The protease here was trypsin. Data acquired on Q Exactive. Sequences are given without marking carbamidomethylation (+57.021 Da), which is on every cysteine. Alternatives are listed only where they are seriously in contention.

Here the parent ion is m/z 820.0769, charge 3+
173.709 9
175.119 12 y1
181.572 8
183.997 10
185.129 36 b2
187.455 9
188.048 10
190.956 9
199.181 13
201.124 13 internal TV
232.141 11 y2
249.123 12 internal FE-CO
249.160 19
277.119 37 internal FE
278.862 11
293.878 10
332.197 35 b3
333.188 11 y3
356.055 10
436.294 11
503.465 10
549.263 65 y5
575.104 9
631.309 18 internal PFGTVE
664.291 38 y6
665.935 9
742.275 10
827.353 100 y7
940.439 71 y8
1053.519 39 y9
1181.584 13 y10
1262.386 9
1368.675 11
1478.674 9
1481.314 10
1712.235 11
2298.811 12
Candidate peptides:
1. AIFEPFGTVESVQLIYDSETGR (99%)
Modified residues: none; Precursor error: +1.0 ppm; Backbone bonds with an ion: 11 of 21; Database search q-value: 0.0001; Observed mass: 2457.209 Da